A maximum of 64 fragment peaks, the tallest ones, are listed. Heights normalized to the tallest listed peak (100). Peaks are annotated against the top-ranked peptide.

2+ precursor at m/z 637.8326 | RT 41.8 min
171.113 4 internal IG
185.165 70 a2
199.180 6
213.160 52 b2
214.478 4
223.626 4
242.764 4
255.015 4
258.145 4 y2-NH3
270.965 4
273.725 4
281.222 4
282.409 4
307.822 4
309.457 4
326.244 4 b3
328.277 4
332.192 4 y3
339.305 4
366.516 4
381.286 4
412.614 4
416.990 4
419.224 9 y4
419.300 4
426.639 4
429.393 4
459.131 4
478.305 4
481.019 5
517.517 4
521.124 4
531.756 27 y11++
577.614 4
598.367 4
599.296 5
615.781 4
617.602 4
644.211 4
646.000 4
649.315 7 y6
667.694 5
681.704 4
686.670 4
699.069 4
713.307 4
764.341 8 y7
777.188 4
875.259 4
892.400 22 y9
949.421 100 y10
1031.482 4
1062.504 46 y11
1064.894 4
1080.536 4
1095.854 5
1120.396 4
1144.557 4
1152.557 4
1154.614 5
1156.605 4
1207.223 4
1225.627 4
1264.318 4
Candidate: VLIGGADTESGQK (0.99)
Elemental formula: C53H91N15O21; Calculated mass: 1273.6514 Da; Precursor mass error: -0.6 ppm; Intensity explained: 63%; Bond coverage: 7 of 12; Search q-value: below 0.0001; Neutral mass: 1273.651 Da; Residues whose order the peaks leave open: V1-L2, G5-A6, T8-E9, G11-K13

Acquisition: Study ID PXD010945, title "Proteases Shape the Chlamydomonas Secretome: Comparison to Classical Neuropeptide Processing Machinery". Sampled organism(s): Chlamydomonas reinhardtii. Experimental condition: material: soluble secretome of mating gametes; extract: SDS-PAGE gel slice, tryptic digest. Enzyme: trypsin. Analysis was carried out on Orbitrap Fusion.